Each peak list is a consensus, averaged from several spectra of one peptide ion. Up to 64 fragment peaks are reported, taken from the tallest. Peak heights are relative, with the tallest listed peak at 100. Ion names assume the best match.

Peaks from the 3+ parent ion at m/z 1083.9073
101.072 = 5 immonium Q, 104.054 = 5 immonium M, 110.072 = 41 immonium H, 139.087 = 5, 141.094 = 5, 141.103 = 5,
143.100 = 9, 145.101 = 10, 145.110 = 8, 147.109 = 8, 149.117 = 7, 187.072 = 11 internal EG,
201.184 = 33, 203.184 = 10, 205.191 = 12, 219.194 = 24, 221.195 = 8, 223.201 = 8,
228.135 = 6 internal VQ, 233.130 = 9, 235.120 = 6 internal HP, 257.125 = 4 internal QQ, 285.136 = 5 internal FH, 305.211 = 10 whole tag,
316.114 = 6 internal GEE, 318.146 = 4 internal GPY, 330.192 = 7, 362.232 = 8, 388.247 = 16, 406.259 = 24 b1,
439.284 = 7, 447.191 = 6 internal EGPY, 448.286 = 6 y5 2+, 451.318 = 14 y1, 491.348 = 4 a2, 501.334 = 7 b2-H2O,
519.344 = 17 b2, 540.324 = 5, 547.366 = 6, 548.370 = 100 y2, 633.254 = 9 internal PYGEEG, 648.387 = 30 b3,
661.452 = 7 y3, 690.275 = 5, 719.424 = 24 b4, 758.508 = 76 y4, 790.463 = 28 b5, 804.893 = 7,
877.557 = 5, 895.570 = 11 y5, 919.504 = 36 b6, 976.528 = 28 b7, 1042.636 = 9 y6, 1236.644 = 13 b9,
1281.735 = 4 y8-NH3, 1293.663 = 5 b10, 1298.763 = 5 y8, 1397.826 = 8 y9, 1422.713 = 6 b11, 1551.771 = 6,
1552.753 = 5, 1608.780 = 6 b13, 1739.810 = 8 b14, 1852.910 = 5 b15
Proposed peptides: {"[iTRAQ8plex]-TIEAAEGPYGEEGMIVQQFHPLPK[iTRAQ8plex]": "99%"}
Elemental formula: C133[13C]14H229N35[15N]2O43S
Calculated mass: 3248.7001 Da
Bond coverage: 20 of 23
Taxon: Escherichia coli
Order not fixed by the main ion series: P8-Y9, E12-G13

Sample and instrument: The sample originates from Escherichia coli. Fragmentation = HCD.